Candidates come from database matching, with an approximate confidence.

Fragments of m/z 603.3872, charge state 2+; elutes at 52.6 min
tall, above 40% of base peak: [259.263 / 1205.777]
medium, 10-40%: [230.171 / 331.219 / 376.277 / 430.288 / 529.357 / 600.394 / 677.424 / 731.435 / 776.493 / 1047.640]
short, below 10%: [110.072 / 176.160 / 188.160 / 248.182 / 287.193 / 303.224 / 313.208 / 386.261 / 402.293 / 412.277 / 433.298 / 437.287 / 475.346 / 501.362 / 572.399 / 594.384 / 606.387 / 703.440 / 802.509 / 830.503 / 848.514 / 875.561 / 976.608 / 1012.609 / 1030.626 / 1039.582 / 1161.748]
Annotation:
376.277: y1
475.346: y2
606.387: y3
677.424: y4
776.493: y5
875.561: y6
331.219: b1
430.288: b2
529.357: b3
600.394: b4
731.435: b5
830.503: b6
412.277: b2-H2O
303.224: a1
402.293: a2
501.362: a3
572.399: a4
703.440: a5
802.509: a6
594.384: parent-H2O++
1205.777: parent
230.171: intact tag
Proposed peptides:
* [TMT6plex]-TVVAMVK[TMT6plex] - 99%
Chemical formula: C49[13C]8H102N10[15N]2O13S
Theoretical neutral mass: 1204.7619 Da
Matched intensity: 65%
Backbone bonds with an ion: 6 of 6
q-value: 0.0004
Protein: Probable fructose-bisphosphate aldolase (fbaA, P13243)
Residues whose order the peaks leave open: none

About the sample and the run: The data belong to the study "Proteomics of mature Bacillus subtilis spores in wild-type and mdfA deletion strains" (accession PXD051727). The sample material stems from Bacillus subtilis PY79. Experimental condition: strain: PY79; material: mature spores; extract: high pH reversed-phase peptide fraction; fraction: 7. The proteins were cleaved with trypsin. MS instrument: Orbitrap Fusion.